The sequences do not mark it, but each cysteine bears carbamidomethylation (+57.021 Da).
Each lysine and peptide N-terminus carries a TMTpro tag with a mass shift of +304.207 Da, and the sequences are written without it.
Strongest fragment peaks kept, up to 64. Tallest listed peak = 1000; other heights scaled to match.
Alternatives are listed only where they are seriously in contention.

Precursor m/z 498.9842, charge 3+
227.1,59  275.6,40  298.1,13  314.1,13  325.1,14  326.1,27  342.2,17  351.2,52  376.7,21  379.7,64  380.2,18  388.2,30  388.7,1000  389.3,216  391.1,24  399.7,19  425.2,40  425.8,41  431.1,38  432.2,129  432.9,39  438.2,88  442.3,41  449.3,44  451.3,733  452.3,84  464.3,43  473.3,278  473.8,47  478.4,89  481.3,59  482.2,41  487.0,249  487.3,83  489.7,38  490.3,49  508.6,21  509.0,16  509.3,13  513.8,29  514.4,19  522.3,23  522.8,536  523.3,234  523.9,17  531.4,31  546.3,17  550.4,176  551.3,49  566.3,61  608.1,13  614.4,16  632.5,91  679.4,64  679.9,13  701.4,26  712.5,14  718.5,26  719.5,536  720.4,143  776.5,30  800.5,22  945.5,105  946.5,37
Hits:
1. LLTSPEVK (firm, 99%)
Chemical formula: C56[13C]14H121N11[15N]4O19 | Theoretical neutral mass: 1493.9314 Da | Mass error: -0.4 ppm | Intensity explained: 66% | Precursor neutral mass: 1493.931 Da
Peak assignments: b4-H2O 2+ at 351.2, y4 2+ at 388.7, y5 2+ at 432.2, y1 at 451.3, y1 isotope at 452.3, b6-H2O 2+ at 464.3, b6 2+ at 473.3, b7-H2O 2+ at 513.8, b7 2+ at 522.8, b2 at 531.4, y2 at 550.4, y2 isotope at 551.3, b3 at 632.5, y3 at 679.4, b4-H2O at 701.4, b4 at 719.5, b4 isotope at 720.4, y4 at 776.5, b6 at 945.5

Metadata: Sample origin: Streptomyces formicae. Sample conditions: material: whole-cell biomass; medium: SFM agar; time: 5 days growth. The peptides come from proteins digested with trypsin. Fragmentation was carried out by CID, with Orbitrap Eclipse as the instrument. Fragment tolerance: 0.5 m/z.